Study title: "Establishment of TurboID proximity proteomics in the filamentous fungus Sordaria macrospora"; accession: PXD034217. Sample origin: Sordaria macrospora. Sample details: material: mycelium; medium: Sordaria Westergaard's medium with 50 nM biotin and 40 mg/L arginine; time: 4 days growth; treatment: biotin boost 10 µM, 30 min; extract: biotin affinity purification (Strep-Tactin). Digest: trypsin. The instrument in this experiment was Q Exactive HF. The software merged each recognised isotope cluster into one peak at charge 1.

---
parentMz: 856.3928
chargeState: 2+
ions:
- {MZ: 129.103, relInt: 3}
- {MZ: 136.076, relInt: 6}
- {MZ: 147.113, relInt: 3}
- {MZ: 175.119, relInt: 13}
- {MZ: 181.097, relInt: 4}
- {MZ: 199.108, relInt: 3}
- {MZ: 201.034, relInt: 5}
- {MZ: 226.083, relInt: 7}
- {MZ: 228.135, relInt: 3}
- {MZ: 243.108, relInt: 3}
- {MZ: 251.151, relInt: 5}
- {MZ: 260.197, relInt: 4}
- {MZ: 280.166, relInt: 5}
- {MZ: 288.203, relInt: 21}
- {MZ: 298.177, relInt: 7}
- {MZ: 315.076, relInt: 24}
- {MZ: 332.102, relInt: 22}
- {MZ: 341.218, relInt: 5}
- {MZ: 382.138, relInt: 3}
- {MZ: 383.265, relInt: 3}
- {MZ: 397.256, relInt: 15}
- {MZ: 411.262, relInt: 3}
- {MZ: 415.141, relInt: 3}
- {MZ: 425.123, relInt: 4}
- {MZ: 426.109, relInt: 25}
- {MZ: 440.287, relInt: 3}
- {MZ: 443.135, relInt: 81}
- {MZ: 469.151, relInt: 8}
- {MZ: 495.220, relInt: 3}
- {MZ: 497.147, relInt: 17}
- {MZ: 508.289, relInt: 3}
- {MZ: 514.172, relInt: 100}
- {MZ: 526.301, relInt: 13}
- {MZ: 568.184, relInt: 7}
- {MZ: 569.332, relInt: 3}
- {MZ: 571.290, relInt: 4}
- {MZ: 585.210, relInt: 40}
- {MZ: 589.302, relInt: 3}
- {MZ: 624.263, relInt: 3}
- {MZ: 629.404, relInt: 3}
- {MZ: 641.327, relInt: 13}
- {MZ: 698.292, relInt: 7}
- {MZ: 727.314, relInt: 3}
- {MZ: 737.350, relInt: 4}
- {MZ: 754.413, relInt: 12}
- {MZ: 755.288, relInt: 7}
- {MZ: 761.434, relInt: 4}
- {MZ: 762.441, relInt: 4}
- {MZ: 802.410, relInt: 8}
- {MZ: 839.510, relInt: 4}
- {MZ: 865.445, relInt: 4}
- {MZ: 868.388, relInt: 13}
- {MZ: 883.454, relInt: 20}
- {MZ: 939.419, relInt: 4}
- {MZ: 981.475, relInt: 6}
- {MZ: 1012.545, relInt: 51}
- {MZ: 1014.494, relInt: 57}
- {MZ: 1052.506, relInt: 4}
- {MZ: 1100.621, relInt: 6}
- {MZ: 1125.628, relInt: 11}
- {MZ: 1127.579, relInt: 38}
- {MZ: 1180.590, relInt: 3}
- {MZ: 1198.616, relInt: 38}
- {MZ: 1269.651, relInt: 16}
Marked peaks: y1 (147.113); y2 (260.197); y3 (397.256); y4 (526.301); y5 (641.327); y6 (754.413); y7 (883.454); y8 (1014.494); y9 (1127.579); y10 (1198.616); y11 (1269.651); b2 (201.034); b3 (315.076); b4 (443.135); b5 (514.172); b6 (585.210); b7 (698.292); y1-H2O (129.103); y4-H2O (508.289); y7-H2O (865.445); b4-H2O (425.123); b4-NH3 (426.109); b5-NH3 (497.147); b6-NH3 (568.184); a4 (415.141); internal NQ (243.108); internal HL (251.151); internal DEH (382.138); internal IDEH (495.220)
Possible sequences: {"C(pyrocam)GNQAAIMEIDEHLK": 0.75}
Precursor neutral mass: 1710.771 Da